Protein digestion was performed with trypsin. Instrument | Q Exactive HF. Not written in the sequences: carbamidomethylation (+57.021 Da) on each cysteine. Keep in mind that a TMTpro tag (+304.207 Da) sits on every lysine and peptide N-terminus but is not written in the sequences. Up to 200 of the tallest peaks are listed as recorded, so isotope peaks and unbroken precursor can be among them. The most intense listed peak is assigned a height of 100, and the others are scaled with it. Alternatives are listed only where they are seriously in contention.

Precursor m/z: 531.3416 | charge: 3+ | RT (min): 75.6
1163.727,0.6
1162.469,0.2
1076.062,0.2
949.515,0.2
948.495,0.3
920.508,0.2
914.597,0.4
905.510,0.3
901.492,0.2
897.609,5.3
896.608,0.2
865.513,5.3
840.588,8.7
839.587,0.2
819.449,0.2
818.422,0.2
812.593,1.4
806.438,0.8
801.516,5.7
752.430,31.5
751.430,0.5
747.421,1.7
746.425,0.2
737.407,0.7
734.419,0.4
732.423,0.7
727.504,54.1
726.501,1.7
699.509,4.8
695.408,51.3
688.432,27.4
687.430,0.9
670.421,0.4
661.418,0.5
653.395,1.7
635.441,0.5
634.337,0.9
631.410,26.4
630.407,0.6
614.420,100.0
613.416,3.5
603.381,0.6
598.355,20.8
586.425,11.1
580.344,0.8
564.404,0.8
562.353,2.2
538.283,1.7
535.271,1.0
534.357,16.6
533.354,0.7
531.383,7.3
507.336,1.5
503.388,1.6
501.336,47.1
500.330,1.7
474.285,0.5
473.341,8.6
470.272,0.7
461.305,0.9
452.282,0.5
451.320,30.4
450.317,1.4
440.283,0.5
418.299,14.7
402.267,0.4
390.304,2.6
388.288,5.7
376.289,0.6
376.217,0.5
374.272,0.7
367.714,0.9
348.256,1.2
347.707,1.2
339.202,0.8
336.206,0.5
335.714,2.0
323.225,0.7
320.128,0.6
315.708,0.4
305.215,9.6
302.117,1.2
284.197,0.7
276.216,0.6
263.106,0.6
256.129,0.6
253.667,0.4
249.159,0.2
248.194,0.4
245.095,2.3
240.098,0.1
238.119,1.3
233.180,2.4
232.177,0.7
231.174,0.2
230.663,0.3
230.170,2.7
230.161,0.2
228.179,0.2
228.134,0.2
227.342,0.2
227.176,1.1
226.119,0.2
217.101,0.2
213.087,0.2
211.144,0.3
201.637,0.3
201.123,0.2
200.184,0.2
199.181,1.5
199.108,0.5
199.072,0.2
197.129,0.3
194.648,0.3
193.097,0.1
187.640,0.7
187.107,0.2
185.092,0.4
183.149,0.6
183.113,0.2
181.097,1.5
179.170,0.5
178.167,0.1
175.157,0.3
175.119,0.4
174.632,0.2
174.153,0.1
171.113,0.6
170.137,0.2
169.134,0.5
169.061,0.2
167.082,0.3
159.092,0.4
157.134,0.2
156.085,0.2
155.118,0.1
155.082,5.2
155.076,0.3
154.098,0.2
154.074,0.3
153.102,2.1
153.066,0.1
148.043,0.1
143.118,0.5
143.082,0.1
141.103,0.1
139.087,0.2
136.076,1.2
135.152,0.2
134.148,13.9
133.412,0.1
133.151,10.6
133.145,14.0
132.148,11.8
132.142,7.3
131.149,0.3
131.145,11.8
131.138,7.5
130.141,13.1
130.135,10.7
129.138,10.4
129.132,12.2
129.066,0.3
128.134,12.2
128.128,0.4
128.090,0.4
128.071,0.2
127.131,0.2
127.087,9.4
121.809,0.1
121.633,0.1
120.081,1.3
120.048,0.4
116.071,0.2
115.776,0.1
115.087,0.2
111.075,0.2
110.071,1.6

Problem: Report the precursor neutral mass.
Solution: M = (m/z − 1.00728) × 3 = 1591.003 Da.

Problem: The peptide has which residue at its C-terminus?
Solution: Lysine (K)

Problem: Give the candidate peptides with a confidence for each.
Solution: {"PVIILGPM(ox)K": 0.99}

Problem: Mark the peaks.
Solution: b3 614.420, b4 727.504, y3 695.408, b2 501.336, y4 752.430, y1 451.320, y4-CH4SO 688.432, y3-CH4SO 631.410, y2 598.355, y2-CH4SO 534.357, reporter 133.145, reporter 134.148, reporter 130.141, reporter 129.132, reporter 128.134, reporter 131.145, reporter 132.148, a3 586.425, reporter 130.135, reporter 133.151, reporter 129.138, intact tag 305.215, int. GP-CO 127.087, b5 840.588, a2 473.341, reporter 131.138, reporter 132.142, y5-CH4SO 801.516, b6 897.609, y5 865.513, int. GP 155.082, a4 699.509, int. PM(ox) 245.095, int. II-CO 199.181, a5 812.593, int. GPM(ox) 302.117, int. II 227.176, y2-H2O 580.344, a1 374.272, int. ILG 284.197, int. LG 171.113, int. LG-CO 143.118, y4-H2O 734.419, reporter 128.128, int. GP-CO isotope 128.090, y6-CH4SO 914.597, b1 402.267, reporter 131.149, int. PM(ox)-CO 217.101, int. GP isotope 156.085, int. II isotope 228.179, int. II-CO isotope 200.184, reporter 135.152, reporter 127.131

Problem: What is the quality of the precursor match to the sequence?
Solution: Taking 531.3415 as the calculated m/z, the error equals +0.1 ppm.

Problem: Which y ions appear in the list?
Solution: y1, y2, y3, y4 and y5.

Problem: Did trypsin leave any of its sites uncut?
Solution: No.

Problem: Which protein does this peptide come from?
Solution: Disks large homolog 2 (Dlg2, Q63622), residues 664 to 672; number of other genes with the same peptide: 3.